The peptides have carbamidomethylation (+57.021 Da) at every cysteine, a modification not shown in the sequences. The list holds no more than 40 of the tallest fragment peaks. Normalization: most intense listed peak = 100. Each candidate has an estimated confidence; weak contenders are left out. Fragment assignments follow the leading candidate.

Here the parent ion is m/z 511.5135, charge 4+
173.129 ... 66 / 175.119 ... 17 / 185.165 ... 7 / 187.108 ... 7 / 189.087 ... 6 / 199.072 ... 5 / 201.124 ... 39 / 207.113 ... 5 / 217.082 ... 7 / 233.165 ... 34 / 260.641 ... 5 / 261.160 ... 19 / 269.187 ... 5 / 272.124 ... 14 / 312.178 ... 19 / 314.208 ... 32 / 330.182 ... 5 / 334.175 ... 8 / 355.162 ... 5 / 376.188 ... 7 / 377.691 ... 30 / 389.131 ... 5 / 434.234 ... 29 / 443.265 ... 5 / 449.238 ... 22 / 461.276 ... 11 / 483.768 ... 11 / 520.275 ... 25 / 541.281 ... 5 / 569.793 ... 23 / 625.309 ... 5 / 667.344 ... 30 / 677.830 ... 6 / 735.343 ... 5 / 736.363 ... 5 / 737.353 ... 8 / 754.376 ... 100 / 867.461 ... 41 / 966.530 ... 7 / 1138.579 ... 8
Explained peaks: {"754.376": "y6", "173.129": "a2", "867.461": "y7", "201.124": "b2", "233.165": "LF-CO internal", "314.208": "b3", "377.691": "y6²⁺", "667.344": "y5", "434.234": "y7²⁺", "520.275": "y4", "569.793": "y10²⁺", "449.238": "y3", "261.160": "LF internal", "312.178": "y2", "175.119": "y1", "272.124": "GDV internal", "483.768": "y8²⁺", "461.276": "b4", "737.353": "y6-NH3", "334.175": "y5²⁺", "1138.579": "y10", "376.188": "FLD internal", "217.082": "SE internal", "966.530": "y8", "677.830": "y12²⁺", "189.087": "SE-CO internal", "735.343": "y13²⁺", "736.363": "y6-H2O", "625.309": "y11-H2O²⁺", "389.131": "DSEG internal", "443.265": "b4-H2O", "260.641": "y4²⁺", "199.072": "SE-H2O internal", "541.281": "y9²⁺"}
Shortlist: {"SLLFLDSEGDVISFAHHR": 0.99}
Mods: none
Calculated monoisotopic mass: 2042.0221 Da
Matched intensity: 95%
Source protein: PCI domain-containing protein (FUG_LOCUS562620, A0A2H3GPT9)
Protein's organism: Gibberella zeae
Neutral mass: 2042.025 Da
Stretches of unproven order: S1-L2, S7-E8

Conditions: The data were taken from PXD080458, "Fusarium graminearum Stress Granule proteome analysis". Sample species: Fusarium graminearum. Experimental condition: extract: stress granule-enriched fraction. The digestion used trypsin. Run on Q Exactive.